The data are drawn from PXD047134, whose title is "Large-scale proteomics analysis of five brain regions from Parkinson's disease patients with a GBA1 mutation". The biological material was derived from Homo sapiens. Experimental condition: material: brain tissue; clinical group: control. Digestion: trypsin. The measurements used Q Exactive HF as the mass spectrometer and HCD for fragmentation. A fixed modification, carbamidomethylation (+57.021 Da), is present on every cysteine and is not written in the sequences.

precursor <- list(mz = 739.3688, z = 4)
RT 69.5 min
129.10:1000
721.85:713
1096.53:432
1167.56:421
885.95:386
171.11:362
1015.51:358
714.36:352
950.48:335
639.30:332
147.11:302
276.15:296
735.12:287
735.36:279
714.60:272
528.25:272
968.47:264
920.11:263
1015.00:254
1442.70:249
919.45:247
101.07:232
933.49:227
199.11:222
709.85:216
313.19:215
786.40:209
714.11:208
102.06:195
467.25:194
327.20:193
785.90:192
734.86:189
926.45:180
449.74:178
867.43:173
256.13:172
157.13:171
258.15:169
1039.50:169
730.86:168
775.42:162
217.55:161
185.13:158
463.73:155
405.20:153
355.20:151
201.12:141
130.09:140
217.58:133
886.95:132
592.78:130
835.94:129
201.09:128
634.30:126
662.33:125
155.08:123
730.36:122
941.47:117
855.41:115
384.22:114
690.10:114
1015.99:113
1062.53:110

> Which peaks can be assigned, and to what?
y1-H2O	129.10
y13++	721.85
y16++	885.95
a2	171.11
y18++ isotope	1015.51
y27++++ isotope	714.36
y17++	950.48
y1	147.11
y2	276.15
parent-NH3++++	735.12
b11++	528.25
y18++	1015.00
y13	1442.70
y26+++	919.45
y8	933.49
b2	199.11
y14++ isotope	786.40
y27++++	714.11
imm. E	102.06
y8++	467.25
a4	327.20
y14++	785.90
parent-H2O++++	734.86
b10	926.45
y24+++	867.43
b3	256.13
y2-H2O	258.15
y6	775.42
b10++	463.73
y3	405.20
b4	355.20
internal TV	201.12
y1-NH3	130.09
b12++	592.78
internal AE	201.09
b13-H2O++	634.30
y5	662.33
internal PG	155.08
y17-H2O++	941.47
b9	855.41
y9	1062.53

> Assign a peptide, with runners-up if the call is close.
TPGVGKEDAAEETVKPGPEEGTLEKEEK 99%